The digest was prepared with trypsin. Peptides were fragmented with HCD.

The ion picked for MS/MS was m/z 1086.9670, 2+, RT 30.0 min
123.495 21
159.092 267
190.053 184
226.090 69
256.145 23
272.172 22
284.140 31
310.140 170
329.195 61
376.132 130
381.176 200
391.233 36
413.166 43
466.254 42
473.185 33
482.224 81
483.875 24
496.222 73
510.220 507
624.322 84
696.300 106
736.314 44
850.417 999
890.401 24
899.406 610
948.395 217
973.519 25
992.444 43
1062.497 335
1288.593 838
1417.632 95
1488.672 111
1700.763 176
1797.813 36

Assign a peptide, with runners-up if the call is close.
[Acetyl]-M[Oxidation]WPPDAEPEPDPESAHGPR 99%

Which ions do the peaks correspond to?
{"159.092": "immonium W", "190.053": "b1", "256.145": "internal WP-28", "272.172": "y2", "284.140": "internal WP", "310.140": "internal PPD", "329.195": "y3", "376.132": "b2", "381.176": "internal PPDA", "413.166": "internal PDAE", "466.254": "y4", "473.185": "b3", "496.222": "internal WPPD", "510.220": "internal PPDAE", "624.322": "y6", "850.417": "y8", "890.401": "y17-18^2", "899.406": "y17^2", "992.444": "y18^2", "1062.497": "y10", "1288.593": "y12", "1417.632": "y13", "1488.672": "y14", "1700.763": "y16", "1797.813": "y17"}

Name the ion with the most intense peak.
m/z 850.417 is assigned as y8, that is, the last 8 residues (PESAHGPR), charge 1+.

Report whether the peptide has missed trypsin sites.
There are none.

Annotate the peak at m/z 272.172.
The ion y2 gives the peak at m/z 272.172; it corresponds to the last 2 residues (PR), charge 1+.

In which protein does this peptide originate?
CKLF-like MARVEL transmembrane domain-containing protein 3 (Cmtm3, Q99LJ5), residues 1 to 19.